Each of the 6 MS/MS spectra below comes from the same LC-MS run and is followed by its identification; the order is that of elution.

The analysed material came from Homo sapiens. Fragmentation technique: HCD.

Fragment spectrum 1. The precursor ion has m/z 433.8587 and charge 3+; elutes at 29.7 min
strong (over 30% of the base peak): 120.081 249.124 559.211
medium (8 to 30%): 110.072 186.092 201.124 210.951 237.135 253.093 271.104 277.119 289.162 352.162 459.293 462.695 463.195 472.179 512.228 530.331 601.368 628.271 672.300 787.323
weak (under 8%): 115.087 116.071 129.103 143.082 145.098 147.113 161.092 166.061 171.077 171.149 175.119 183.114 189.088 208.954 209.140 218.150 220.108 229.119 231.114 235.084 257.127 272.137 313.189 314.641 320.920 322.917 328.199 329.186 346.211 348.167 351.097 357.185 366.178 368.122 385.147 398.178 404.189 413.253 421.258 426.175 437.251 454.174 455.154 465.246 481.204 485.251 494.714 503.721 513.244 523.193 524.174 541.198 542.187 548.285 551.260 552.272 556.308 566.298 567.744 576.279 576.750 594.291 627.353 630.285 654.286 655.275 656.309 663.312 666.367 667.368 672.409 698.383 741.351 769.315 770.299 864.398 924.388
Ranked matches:
1) FEVHDISSNHN(+0.98) - 98%
Calculated mass: 1298.5527 Da; Stretches of unproven order: H10-N11
Peak annotations: Imm-H (110.072), Imm-F (120.081), internal IS-H2O (183.114), internal IS (201.124), internal VH-CO (209.140), internal EV (229.119), internal VH (237.135), a2 (249.124), y2-H2O (253.093), b4++ (257.127), y2 (271.104), b2 (277.119), b5++ (314.641), internal EVH-H2O (348.167), internal VHD (352.162), internal EVH (366.178), y3-NH3 (368.122), y3 (385.147), internal SSNH (426.175), y4-NH3 (455.154), y8++ (462.695), internal VHDI (465.246), y4 (472.179), internal EVHD (481.204), a4 (485.251), y9-NH3++ (503.721), y9++ (512.228), b4 (513.244), y5-H2O (541.198), y5-NH3 (542.187), y5 (559.211), y10-H2O++ (567.744), y10++ (576.750), b5 (628.271), y6-H2O (654.286), y6-NH3 (655.275), y6 (672.300), b6 (741.351), y7-H2O (769.315), y7-NH3 (770.299), y7 (787.323), y8 (924.388)
Likely interfering peptide: VDKAAAAAAALQAK (3+), giving y1 (147.113), y2 (218.150), y3 (346.211), y4 (459.293), y5 (530.331), b6 (556.308), y6 (601.368), y7 (672.409), b8 (698.383)

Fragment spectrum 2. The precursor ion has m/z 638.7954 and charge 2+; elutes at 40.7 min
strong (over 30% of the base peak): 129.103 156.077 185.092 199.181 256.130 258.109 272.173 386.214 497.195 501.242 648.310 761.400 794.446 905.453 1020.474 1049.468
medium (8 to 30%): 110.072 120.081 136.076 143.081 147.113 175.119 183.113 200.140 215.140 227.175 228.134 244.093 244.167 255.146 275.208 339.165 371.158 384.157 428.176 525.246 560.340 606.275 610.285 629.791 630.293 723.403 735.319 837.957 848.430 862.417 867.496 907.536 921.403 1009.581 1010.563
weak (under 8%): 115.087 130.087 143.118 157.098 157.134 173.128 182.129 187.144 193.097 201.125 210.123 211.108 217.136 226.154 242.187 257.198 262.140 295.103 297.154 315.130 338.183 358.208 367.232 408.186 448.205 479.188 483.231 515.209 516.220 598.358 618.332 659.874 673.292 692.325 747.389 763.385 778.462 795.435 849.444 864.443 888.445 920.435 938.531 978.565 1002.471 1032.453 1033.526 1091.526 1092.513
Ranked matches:
1) (+43.01)-AAADGSLFDNPR - 90%
Calculated mass: 1275.5844 Da; Stretches of unproven order: A1-A2
Peak annotations: Imm-F (120.081), y1 (175.119), internal ADG (244.093), y2-NH3 (255.146), internal AAD (258.109), y2 (272.173), internal AADG (315.130), y3 (386.214), y4-H2O (483.231), y4 (501.242), prec-H2O++ (629.791), prec-NH3++ (630.293), y5 (648.310), y6 (761.400), y7 (848.430), y8 (905.453), y9-H2O (1002.471), y9 (1020.474), y10 (1091.526)

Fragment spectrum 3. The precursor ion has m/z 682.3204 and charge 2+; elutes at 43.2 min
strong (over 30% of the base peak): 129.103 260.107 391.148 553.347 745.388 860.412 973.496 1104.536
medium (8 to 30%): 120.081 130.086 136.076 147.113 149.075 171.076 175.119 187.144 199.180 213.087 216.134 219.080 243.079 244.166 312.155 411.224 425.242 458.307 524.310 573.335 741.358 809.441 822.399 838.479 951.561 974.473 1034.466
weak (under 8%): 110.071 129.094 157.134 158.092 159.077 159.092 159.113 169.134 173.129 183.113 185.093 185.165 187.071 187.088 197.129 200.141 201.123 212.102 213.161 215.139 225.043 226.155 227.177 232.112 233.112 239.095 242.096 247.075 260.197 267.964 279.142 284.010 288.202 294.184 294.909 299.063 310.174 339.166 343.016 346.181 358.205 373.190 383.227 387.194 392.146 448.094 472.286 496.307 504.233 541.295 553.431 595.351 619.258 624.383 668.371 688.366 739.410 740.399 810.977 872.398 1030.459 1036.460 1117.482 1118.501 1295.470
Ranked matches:
1) MQMLDGDDGILR - 99%
Calculated mass: 1362.6272 Da; Stretches of unproven order: M1-Q2, G9-I10
Peak annotations: y1-NH3 (158.092), y1 (175.119), a2 (232.112), b2-H2O (242.096), b2-NH3 (243.079), b2 (260.107), y2 (288.202), internal QML (373.190), b3 (391.148), y4 (458.307), b4 (504.233), y5 (573.335), b5 (619.258), y6 (688.366), y7 (745.388), y8 (860.412), y9 (973.496), y10 (1104.536)

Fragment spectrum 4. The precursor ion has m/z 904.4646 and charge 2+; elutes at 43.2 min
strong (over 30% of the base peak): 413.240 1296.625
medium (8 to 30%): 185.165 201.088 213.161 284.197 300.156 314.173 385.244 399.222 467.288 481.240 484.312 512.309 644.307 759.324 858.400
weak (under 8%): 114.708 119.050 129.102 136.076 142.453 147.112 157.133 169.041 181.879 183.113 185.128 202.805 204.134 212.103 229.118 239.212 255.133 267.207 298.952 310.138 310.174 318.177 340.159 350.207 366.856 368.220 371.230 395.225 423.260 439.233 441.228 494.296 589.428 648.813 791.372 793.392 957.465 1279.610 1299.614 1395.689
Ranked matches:
1) VLAEVPNQVVDYYNGK - 99%
Calculated mass: 1806.9152 Da; Stretches of unproven order: V1-L2, P6-Q8
Peak annotations: y1-H2O (129.102), Imm-Y (136.076), y1 (147.112), internal LA-CO (157.133), internal LA (185.128), a2 (185.165), internal AE (201.088), y2 (204.134), internal PN (212.103), b2 (213.161), internal EV (229.118), b3 (284.197), internal AEV (300.156), internal LAE (314.173), y3 (318.177), internal PNQ (340.159), a4 (385.244), b4-H2O (395.225), b4 (413.240), internal VPNQ (439.233), y4 (481.240), a5 (484.312), b5-H2O (494.296), b5 (512.309), y5 (644.307), y11++ (648.813), y6 (759.324), y7 (858.400), y8 (957.465), y11-NH3 (1279.610), y11 (1296.625), y12 (1395.689)

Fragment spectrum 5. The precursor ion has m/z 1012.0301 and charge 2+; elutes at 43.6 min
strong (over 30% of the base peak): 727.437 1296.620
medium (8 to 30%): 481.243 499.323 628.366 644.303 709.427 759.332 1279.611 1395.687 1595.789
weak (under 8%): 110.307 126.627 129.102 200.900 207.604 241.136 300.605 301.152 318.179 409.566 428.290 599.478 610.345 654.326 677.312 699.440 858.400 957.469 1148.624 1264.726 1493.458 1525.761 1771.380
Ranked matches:
1) KSVLAEVPNQVVDYYNGK - 99%
Calculated mass: 2022.0422 Da; Stretches of unproven order: K1-L4, P8-Q10, N16-K18
Peak annotations: y1-H2O (129.102), y3-NH3 (301.152), y3 (318.179), b4 (428.290), y4 (481.243), b5 (499.323), b6 (628.366), y5 (644.303), a7 (699.440), b7-H2O (709.427), b7 (727.437), y6 (759.332), y7 (858.400), y8 (957.469), b11-NH3 (1148.624), b12 (1264.726), y11-NH3 (1279.611), y11 (1296.620), y12 (1395.687), y14 (1595.789)

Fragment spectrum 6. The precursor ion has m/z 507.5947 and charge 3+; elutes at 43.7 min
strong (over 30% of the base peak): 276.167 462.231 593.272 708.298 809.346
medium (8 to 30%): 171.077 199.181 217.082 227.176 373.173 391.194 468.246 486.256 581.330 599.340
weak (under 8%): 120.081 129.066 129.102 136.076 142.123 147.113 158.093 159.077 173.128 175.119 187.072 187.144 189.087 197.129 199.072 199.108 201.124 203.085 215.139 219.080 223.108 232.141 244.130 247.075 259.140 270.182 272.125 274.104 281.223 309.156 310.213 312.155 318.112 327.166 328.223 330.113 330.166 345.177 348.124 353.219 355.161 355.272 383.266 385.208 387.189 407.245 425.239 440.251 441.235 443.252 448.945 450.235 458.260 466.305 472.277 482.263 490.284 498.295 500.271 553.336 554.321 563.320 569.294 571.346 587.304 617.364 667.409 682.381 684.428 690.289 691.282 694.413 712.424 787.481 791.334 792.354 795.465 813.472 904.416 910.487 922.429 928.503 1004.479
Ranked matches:
1) ILTDGVITDMADTR - 99%
Calculated mass: 1519.7552 Da; Stretches of unproven order: none
Peak annotations: y1-NH3 (158.093), internal AD-CO (159.077), y1 (175.119), internal AD (187.072), internal LT-CO (187.144), internal TD-CO (189.087), internal LT-H2O (197.129), internal TD-H2O (199.072), a2 (199.181), internal MA (203.085), internal LT (215.139), internal TD (217.082), internal DM-CO (219.080), y4-NH3++ (223.108), b2 (227.176), internal DM (247.075), y2-NH3 (259.140), internal GVI (270.182), internal DGV (272.125), internal TDG (274.104), y2 (276.167), b3-H2O (310.213), internal LTD-H2O (312.155), internal DMA (318.112), b3 (328.223), internal TDM-H2O (330.113), internal LTD (330.166), internal TDM (348.124), internal TDGV (373.173), internal DGVI (385.208), internal LTDG (387.189), y3 (391.194), b4-H2O (425.239), b4 (443.252), y4 (462.231), a5 (472.277), b5-H2O (482.263), b5 (500.271), a6 (571.346), b6-H2O (581.330), y5 (593.272), b6 (599.340), a7 (684.428), y6-H2O (690.289), b7-H2O (694.413), y6 (708.298), b7 (712.424), y7-H2O (791.334), b8-H2O (795.465), y7 (809.346), b8 (813.472), y8-H2O (904.416), b9-H2O (910.487), y8 (922.429), b9 (928.503), y9-NH3 (1004.479)